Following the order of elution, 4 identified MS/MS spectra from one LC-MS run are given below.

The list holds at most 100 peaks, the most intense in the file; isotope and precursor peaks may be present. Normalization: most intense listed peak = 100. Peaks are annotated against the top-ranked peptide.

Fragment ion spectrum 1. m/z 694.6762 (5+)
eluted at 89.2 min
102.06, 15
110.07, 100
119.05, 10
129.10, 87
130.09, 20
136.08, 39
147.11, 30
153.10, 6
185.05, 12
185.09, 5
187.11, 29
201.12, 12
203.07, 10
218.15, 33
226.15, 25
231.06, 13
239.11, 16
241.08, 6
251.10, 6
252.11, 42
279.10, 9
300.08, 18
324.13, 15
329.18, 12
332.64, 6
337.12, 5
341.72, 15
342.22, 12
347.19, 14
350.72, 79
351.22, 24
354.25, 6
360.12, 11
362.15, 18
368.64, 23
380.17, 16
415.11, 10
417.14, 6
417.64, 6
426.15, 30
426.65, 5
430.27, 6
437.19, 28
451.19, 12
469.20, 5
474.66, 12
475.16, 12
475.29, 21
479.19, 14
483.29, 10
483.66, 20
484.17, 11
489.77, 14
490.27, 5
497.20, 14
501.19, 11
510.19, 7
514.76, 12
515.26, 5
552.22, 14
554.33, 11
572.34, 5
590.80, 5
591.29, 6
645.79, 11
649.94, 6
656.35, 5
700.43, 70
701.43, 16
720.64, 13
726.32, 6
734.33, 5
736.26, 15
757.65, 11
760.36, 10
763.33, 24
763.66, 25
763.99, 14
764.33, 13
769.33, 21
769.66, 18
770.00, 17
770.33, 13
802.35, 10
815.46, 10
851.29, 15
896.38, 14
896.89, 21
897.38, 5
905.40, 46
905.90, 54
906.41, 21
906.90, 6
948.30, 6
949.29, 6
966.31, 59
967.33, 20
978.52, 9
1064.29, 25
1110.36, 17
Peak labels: Imm-E 102.06, Imm-H 110.07, y1-18 129.10, y1-17 130.09, Imm-Y 136.08, y1 147.11, int(DS-18) 185.05, y2-17 201.12, int(DS) 203.07, y2 218.15, int(PK) 226.15, int(DD) 231.06, int(TH) 239.11, int(DY-28) 251.10, b2 252.11, int(DY) 279.10, y3-18 329.18, y6-18^2 341.72, y6-18^2 13C 342.22, y3 347.19, y6^2 350.72, y6^2 13C 351.22, int(PKK) 354.25, b3-18 362.15, b7-98^2 368.64, b3 380.17, b8-98^2 426.15, b8-98^2 13C 426.65, b4 437.19, y4 475.29, int(PKKE) 483.29, b9-98^2 483.66, b9-98^2 13C 484.17, y8^2 489.77, y8^2 13C 490.27, int(EETH) 497.20, b5 552.22, int(PKKEA) 554.33, y10^2 590.80, y10^2 13C 591.29, y6 700.43, y6 13C 701.43, y19^3 726.32, b7-98 736.26, y20^3 769.33, y20^3 13C 769.66, y20^3 13C2 770.00, y20^3 13C3 770.33, y21^3 802.35, y7 815.46, b8-98 851.29, y16-17^2 896.89, y16-17^2 13C 897.38, y16^2 905.40, y16^2 13C 905.90, y16^2 13C2 906.41, y16^2 13C3 906.90, b9-98 966.31, y8 978.52, b9 1064.29
Rank 1: HNQGDS[Phospho]DDDVEETHPMDGNDSDYDPKKEAK at M+1, 98%
Modified residues: phosphorylation on S6 | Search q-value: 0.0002 | Measured neutral mass: 3468.345 Da (M+1 peak) | Order not fixed by the main ion series: H1-N2, S6-D9, E12-H14, P15-D20, S21-D22, P25-K26

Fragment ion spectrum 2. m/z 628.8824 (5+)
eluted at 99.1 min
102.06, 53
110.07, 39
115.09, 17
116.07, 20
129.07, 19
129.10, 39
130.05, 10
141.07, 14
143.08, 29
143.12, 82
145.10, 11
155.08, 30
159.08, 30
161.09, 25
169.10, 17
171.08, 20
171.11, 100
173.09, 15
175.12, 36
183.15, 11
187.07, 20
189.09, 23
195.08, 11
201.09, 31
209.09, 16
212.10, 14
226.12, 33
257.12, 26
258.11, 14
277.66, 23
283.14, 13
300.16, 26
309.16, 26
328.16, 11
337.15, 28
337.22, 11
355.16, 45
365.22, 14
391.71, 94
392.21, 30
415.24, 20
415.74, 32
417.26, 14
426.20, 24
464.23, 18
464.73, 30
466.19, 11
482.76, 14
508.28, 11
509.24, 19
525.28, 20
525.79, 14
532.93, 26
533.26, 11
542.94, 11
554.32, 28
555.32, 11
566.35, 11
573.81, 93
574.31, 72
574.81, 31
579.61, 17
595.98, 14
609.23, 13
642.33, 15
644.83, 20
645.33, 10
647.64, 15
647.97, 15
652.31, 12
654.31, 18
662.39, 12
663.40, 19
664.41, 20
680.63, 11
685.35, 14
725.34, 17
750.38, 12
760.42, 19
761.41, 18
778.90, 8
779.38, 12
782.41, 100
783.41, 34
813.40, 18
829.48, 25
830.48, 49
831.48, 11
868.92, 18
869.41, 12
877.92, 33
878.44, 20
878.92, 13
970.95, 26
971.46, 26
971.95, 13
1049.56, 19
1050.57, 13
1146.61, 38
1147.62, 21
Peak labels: Imm-E 102.06, Imm-H 110.07, a2 143.12, b2 171.11, y1 175.12, int(PGA) 226.12, int(GAE) 258.11, y4^2 277.66, b3 300.16, int(AEPG) 355.16, int(PPAV) 365.22, y6^2 391.71, y6^2 13C 392.21, y3 417.26, int(PGAEA) 426.20, y9^2 525.28, y4 554.32, y4 13C 555.32, y10^2 573.81, y10^2 13C 574.31, y11^2 642.33, b7 654.31, y5 685.35, b8 725.34, y13^2 750.38, y6 782.41, y6 13C 783.41, y15-98^2 813.40, y16-98^2 877.92, y18-98^2 970.95, y18-98^2 13C 971.46, y9 1049.56, y9 13C 1050.57, y10 1146.61, y10 13C 1147.62
Rank 1: VAEPGAEATSSTGEES[Phospho]GSEHPPAVPMHNKR at M+1, 95%
Modified residues: phosphorylation on S16 | Measured neutral mass: 3139.376 Da (M+1 peak) | Order not fixed by the main ion series: V1-A2, P4-E7, T9-G17, S18-E19, P22-V24, N28-K29

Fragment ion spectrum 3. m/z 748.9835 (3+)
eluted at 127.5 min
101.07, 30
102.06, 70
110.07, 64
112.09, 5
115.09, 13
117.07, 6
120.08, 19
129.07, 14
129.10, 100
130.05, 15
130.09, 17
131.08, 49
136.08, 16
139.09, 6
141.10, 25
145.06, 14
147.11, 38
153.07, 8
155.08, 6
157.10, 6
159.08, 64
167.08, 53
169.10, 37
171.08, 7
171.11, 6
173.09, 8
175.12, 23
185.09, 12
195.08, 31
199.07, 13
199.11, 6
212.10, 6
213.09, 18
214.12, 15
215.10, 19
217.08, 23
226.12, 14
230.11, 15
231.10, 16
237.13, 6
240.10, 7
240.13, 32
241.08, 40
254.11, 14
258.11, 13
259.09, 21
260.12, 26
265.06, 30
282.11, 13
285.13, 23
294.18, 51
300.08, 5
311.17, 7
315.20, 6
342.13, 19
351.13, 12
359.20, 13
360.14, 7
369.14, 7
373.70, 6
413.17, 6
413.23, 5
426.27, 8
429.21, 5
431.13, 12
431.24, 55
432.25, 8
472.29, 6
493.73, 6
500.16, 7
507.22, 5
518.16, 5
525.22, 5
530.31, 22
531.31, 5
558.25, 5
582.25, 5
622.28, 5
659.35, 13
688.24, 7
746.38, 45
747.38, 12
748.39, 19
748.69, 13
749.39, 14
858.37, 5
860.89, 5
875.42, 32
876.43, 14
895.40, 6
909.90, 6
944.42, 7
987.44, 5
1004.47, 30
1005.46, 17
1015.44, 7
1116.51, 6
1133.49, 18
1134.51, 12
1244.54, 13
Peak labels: Imm-Q 101.07, Imm-E 102.06, Imm-H 110.07, Imm-F 120.08, y1-18 129.10, y1-17 130.09, a2 131.08, y1 147.11, b2 159.08, b3 260.12, y2 294.18, y6^2 373.70, y7-18^2 429.21, y3 431.24, y3 13C 432.25, y8-18^2 493.73, y4 530.31, y4 13C 531.31, y9-18^2 558.25, y10-18^2 622.28, y5 659.35, y6 746.38, y15^2 860.89, y7 875.42, y7 13C 876.43, y16-98^2 895.40, y8-17 987.44, y8 1004.47, y9 1133.49, y10-17 1244.54
Rank 1: SATPS[Phospho]PSSSTQEEESEVHFK at M+1, 85%
Modified residues: phosphorylation on S5 | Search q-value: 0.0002 | Measured neutral mass: 2243.929 Da (M+1 peak) | Order not fixed by the main ion series: S1-A2, P4-S5, P6-Q11

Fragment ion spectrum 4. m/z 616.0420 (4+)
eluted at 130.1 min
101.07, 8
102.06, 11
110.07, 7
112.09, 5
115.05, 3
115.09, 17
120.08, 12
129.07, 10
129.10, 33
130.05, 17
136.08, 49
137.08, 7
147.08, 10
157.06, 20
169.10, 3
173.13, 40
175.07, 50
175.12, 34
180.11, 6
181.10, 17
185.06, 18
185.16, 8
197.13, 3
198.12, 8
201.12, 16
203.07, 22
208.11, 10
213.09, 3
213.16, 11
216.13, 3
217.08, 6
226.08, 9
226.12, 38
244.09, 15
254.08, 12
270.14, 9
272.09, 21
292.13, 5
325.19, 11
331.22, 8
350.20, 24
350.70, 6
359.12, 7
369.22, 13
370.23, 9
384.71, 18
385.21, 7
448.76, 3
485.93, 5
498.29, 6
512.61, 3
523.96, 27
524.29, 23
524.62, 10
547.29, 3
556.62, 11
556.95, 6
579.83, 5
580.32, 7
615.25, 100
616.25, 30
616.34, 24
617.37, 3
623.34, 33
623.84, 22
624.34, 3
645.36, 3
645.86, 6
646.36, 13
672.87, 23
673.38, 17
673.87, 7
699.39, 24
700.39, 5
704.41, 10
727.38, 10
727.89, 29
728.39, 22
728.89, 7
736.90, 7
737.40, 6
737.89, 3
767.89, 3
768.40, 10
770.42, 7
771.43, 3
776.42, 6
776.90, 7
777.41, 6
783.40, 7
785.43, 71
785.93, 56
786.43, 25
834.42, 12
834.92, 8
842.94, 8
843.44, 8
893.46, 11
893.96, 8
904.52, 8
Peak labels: Imm-Q 101.07, Imm-E 102.06, Imm-R-17 112.09, Imm-Y 136.08, Imm-Y 13C 137.08, int(PA) 169.10, int(SL-28) 173.13, a2 175.07, y1 175.12, b2-18 185.06, int(PQ-28) 198.12, int(SL) 201.12, b2 203.07, int(DP) 213.09, int(TD) 217.08, int(PQ) 226.12, b3-18 272.09, int(PQV) 325.19, y2 331.22, y6^2 350.20, y6^2 13C 350.70, b4-18 359.12, y7-98^2 384.71, y7-98^2 13C 385.21, y8-98^2 448.76, y9-98^2 498.29, y14^3 556.62, y14^3 13C 556.95, y10-98^2 579.83, y10-98^2 13C 580.32, y11-98^2 623.34, y11-98^2 13C 623.84, y11-98^2 13C2 624.34, y12-98^2 672.87, y12-98^2 13C 673.38, y12-98^2 13C2 673.87, y6 699.39, y6 13C 700.39, y13-98^2 736.90, y13-98^2 13C 737.40, y7-98 768.40, y14-98^2 785.43, y14-98^2 13C 785.93, y14-98^2 13C2 786.43, y14^2 834.42, y14^2 13C 834.92, y15-98^2 842.94, y15-98^2 13C 843.44, y16-98^2 893.46, y16-98^2 13C 893.96
Rank 1: DSSSSLTDPQVSYVKS[Phospho]PAAERR at M+1, 99%
Modified residues: phosphorylation on S16 | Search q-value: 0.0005 | Measured neutral mass: 2460.139 Da (M+1 peak) | Order not fixed by the main ion series: D1-S2, S3-D8, P9-S16, P17-E20

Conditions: The sample derives from Homo sapiens. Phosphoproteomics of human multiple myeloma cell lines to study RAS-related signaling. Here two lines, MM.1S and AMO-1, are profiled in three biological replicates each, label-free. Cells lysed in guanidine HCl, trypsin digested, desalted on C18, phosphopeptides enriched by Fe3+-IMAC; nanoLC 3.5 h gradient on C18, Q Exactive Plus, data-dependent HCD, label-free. Protease for the digest: trypsin. Which instrument and fragmentation? Q Exactive Plus and HCD.